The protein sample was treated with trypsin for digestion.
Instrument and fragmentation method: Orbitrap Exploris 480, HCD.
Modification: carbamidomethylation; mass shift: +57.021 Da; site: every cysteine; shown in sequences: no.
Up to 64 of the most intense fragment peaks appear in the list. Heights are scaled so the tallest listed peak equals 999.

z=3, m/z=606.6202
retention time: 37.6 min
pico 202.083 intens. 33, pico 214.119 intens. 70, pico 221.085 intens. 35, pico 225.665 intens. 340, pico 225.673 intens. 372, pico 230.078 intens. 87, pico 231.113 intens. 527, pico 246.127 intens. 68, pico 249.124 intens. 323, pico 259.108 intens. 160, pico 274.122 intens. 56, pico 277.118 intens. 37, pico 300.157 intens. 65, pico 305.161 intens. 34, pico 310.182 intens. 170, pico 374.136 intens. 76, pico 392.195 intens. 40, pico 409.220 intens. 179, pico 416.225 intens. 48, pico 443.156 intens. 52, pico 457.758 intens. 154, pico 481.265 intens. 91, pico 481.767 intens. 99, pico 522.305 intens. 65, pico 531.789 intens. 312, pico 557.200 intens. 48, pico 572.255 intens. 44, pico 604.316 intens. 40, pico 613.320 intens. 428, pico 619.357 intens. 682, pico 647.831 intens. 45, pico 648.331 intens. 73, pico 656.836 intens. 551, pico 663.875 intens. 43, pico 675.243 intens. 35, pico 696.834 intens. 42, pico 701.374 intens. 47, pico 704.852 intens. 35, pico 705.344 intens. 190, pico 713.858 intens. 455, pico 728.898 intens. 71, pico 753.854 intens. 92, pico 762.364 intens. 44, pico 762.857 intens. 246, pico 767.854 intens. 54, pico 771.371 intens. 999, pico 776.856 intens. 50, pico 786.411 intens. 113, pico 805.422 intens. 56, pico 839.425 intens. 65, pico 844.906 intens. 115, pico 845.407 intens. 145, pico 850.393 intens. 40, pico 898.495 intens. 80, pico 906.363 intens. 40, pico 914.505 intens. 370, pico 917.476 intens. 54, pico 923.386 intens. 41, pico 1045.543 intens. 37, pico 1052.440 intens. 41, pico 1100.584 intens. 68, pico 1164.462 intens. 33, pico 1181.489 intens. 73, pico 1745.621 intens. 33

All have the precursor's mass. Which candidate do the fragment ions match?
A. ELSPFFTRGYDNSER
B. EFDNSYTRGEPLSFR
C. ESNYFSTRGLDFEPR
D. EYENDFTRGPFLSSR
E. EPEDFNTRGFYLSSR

It's B: EFDNSYTRGEPLSFR. Number of matched b and y ions: 1 for A, 13 for B, 1 for C, 1 for D and 1 for E.

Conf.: 0.99
Explained peaks: 771.371 [y13 2+] | 619.357 [y5] | 656.836 [y11 2+] | 713.858 [y12 2+] | 613.320 [y10 2+] | 249.124 [a2] | 531.789 [y9 2+] | 762.857 [y13-NH3 2+] | 705.344 [y12-NH3 2+] | 409.220 [y3] | 310.182 [y5 2+] | 259.108 [b2-H2O] | 845.407 [y14 2+ isotope] | 844.906 [y14 2+] | 481.767 [y8 2+ isotope] | 481.265 [y8 2+] | 230.078 [internal DN] | 374.136 [b3-H2O] | 1181.489 [b10-H2O] | 522.305 [y4] | 805.422 [y7] | 647.831 [y11-H2O 2+] | 762.364 [y13-H2O 2+] | 1052.440 [b9-H2O] | 604.316 [y10-H2O 2+] | 392.195 [y3-NH3] | 1045.543 [y9-NH3] | 277.118 [b2] | 704.852 [y12-H2O 2+] | 305.161 [y2-NH3] | 202.083 [internal NS]